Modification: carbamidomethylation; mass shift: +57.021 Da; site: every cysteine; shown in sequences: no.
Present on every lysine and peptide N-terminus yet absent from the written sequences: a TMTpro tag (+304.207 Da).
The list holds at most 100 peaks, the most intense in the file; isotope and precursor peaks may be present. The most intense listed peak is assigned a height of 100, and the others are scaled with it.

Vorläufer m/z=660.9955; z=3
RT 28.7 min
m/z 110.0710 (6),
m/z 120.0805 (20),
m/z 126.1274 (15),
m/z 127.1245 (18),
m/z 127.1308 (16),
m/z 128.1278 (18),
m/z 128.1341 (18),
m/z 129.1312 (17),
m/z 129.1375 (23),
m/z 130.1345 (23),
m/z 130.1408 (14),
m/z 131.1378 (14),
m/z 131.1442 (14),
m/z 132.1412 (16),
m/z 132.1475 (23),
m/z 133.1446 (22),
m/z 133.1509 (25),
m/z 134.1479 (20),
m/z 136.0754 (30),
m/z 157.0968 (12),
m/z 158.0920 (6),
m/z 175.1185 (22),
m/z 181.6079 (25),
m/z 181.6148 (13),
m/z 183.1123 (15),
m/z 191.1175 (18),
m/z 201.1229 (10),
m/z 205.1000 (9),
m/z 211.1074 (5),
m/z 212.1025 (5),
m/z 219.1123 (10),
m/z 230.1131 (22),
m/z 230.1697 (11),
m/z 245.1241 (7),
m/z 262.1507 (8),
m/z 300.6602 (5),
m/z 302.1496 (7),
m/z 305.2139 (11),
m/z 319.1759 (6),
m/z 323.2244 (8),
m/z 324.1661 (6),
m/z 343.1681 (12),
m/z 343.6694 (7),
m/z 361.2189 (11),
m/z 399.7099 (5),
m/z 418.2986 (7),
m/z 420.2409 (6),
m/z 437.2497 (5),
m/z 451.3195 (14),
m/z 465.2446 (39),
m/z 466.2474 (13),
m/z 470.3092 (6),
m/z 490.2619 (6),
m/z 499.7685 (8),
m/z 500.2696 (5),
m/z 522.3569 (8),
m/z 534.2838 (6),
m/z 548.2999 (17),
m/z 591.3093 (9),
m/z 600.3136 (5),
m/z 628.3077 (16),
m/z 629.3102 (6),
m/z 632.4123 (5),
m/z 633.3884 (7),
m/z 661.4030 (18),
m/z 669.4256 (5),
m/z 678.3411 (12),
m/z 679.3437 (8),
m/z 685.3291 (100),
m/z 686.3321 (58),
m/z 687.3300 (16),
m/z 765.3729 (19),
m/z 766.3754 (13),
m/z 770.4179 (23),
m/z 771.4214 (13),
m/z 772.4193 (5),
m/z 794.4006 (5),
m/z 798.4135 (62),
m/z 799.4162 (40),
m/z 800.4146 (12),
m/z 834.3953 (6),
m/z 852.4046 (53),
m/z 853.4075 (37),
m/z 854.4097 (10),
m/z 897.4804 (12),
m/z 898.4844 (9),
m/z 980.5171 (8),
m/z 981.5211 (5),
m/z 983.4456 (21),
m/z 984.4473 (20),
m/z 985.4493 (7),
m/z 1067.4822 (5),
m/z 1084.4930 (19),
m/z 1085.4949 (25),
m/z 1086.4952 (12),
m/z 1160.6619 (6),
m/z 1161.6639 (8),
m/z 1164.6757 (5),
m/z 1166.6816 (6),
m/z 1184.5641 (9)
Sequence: CYGIVTMSSSTEVSR
Posterior probability: 0.99
Runners-up: nothing close
Calculated monoisotopic mass: 1979.9617 Da; Precursor error: +1.5 ppm; Backbone bonds with an ion: 14 of 14; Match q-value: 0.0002; Protein match: SAFB-like transcription modulator (SLTM, Q9NWH9); Taxon: Homo sapiens; Order taken from the database: none
Peak labels: [(175.1185, "y1"), (262.1507, "y2"), (361.2189, "y3"), (490.2619, "y4"), (591.3093, "y5"), (678.3411, "y6"), (765.3729, "y7"), (852.4046, "y8"), (983.4456, "y9"), (1084.4930, "y10"), (465.2446, "b1"), (628.3077, "b2"), (685.3291, "b3"), (798.4135, "b4"), (897.4804, "b5"), (158.0920, "y1-NH3"), (245.1241, "y2-NH3"), (834.3953, "y8-H2O"), (980.5171, "b6-H2O"), (437.2497, "a1"), (600.3136, "a2"), (770.4179, "a4"), (183.1123, "internal-VT-H2O"), (201.1229, "internal-VT"), (136.0754, "immonium Y"), (305.2139, "intact tag"), (126.1274, "reporter ion"), (127.1245, "reporter ion"), (127.1308, "reporter ion"), (128.1278, "reporter ion"), (128.1341, "reporter ion"), (129.1312, "reporter ion"), (129.1375, "reporter ion"), (130.1345, "reporter ion"), (130.1408, "reporter ion"), (131.1378, "reporter ion"), (131.1442, "reporter ion"), (132.1412, "reporter ion"), (132.1475, "reporter ion"), (133.1446, "reporter ion"), (133.1509, "reporter ion"), (134.1479, "reporter ion"), (466.2474, "b1 isotope"), (629.3102, "b2 isotope"), (679.3437, "y6 isotope"), (686.3321, "b3 isotope"), (687.3300, "b3 2nd isotope"), (766.3754, "y7 isotope"), (771.4214, "a4 isotope"), (772.4193, "a4 2nd isotope"), (799.4162, "b4 isotope"), (800.4146, "b4 2nd isotope"), (853.4075, "y8 isotope"), (854.4097, "y8 2nd isotope"), (898.4844, "b5 isotope"), (981.5211, "b6-H2O isotope"), (984.4473, "y9 isotope"), (985.4493, "y9 2nd isotope"), (1085.4949, "y10 isotope"), (1086.4952, "y10 2nd isotope")]

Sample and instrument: Sampled organism(s): Homo sapiens. The sample: material: Merkel cell carcinoma cells. Peptides were generated by digestion with trypsin. The spectra come from Orbitrap Eclipse, and fragmentation was by HCD.